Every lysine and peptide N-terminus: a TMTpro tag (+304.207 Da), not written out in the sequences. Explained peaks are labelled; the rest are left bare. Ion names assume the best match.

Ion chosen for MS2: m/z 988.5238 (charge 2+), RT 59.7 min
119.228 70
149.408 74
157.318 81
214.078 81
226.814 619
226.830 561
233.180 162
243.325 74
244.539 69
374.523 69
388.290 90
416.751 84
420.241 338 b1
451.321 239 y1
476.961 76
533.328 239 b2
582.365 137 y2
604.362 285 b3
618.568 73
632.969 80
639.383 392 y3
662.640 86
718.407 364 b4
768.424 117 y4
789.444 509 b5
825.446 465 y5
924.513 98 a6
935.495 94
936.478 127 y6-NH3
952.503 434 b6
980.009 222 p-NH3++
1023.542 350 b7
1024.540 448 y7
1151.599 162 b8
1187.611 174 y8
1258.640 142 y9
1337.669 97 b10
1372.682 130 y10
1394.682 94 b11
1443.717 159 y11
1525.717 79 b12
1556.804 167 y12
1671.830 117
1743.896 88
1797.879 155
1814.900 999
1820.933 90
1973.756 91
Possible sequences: {"DLANAYAQGEGMK": "confident, 99%"}
Calculated monoisotopic mass: 1975.0330 Da
Precursor mass error: +0.0 ppm
Cleavages seen: 12 of 12
Observed mass: 1975.033 Da

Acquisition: Proteolysis was carried out with trypsin. The instrument was Orbitrap Fusion Lumos.